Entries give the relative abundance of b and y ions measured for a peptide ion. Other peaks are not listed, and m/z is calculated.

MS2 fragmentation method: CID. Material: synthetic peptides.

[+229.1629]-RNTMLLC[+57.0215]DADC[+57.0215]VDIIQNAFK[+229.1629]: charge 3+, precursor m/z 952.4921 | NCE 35
366.705	1	b4^2
376.276	13	y1
386.271	1	b1
423.247	1	b5^2
479.789	3	b6^2
523.344	24	y2
559.804	3	b7^2
594.381	17	y3
601.362	1	b3
617.318	34	b8^2
652.836	4	b9^2
708.424	32	y4
710.350	71	b10^2
732.402	4	b4
776.406	4	y11^2
790.365	17	b11^2
836.483	35	y5
839.899	15	b12^2
845.486	7	b5
897.413	100	b13^2
953.955	14	b14^2
958.571	5	b6
1005.995	1	y15^2
1010.497	50	b15^2
1062.651	24	y7
1074.526	39	b16^2
1118.601	2	b7
1131.548	30	b17^2
1167.066	36	b18^2
1177.678	15	y8
1178.581	9	y18^2
1233.628	9	b8
1235.603	1	y19^2
1240.600	13	b19^2
1276.746	3	y9
1304.665	3	b9
1419.692	7	b10
1436.777	11	y10
1551.804	1	y11
1622.841	7	y12
1678.791	2	b12
1793.818	2	b13
1906.902	1	b14

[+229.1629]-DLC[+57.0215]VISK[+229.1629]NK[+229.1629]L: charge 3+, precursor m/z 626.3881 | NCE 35
345.197	46	b1
458.281	17	b2
480.834	12	y4^2
489.360	12	y2
524.350	25	y5^2
580.892	38	y6^2
603.403	29	y3
618.312	12	b3
637.881	17	b7^2
694.902	21	b8^2
710.442	54	y8^2
717.380	33	b4
766.984	100	y9^2
830.464	25	b5
917.496	8	b6
1047.693	17	y5
1160.777	4	y6

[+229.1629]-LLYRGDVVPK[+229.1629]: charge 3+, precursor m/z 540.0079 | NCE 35
237.168	4	y2^2
343.254	3	b1
376.276	7	y1
388.255	9	b4^2
416.766	1	b5^2
456.338	5	b2
473.328	65	y2
474.279	100	b6^2
523.813	15	b7^2
572.397	8	y3
573.348	19	b8^2
581.843	3	y8^2
619.402	4	b3
621.874	1	b9^2
638.385	9	y9^2
671.465	24	y4
843.514	3	y6
947.551	1	b6
1046.620	2	b7
1145.688	5	b8

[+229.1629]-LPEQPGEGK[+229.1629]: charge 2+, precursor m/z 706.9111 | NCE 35
343.254	53	b1
358.711	1	y5^2
376.276	4	y1
422.740	1	y6^2
433.297	23	y2
535.788	15	y8^2
562.340	2	y3
569.350	20	b3
619.361	4	y4
697.408	24	b4
716.414	43	y5
844.473	9	y6
851.482	2	b6
973.515	2	y7
980.525	11	b7
1037.547	2	b8
1070.568	100	y8